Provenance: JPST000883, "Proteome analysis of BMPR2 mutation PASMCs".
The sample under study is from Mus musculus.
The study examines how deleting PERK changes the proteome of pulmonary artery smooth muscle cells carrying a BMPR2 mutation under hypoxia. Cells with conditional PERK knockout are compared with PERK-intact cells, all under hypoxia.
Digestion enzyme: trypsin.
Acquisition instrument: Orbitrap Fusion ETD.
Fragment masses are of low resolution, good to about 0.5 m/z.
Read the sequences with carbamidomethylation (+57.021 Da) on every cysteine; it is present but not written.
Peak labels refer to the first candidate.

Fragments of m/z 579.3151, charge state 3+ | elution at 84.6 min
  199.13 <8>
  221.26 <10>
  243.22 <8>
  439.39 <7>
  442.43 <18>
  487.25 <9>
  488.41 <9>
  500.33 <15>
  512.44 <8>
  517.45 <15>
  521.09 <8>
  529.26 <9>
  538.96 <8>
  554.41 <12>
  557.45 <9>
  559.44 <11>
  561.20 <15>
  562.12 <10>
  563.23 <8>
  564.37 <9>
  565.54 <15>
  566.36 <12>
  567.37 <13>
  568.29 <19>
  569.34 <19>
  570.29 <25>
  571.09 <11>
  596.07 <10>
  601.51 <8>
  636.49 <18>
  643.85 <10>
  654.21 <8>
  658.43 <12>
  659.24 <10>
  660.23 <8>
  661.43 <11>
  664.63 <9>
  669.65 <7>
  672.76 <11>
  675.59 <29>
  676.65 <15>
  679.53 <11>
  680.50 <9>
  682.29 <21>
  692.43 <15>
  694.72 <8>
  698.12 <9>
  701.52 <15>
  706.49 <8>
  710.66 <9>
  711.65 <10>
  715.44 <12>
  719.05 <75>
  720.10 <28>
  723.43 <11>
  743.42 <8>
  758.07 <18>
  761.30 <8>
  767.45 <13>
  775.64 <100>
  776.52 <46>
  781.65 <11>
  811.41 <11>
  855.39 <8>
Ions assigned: {"y14(2+)": 719.05, "b13(2+)": 675.59, "b6-H2O": 570.29, "y15(3+) or b15(3+)": 517.45, "y15(2+) or b15(2+)": 775.64}
Call: SVLNSSKHPGLQTLSAP - 0.70 or GELSGDFEKLMLAVVK - 0.05
The evidence is split between these peptides.
Observed mass: 1734.923 Da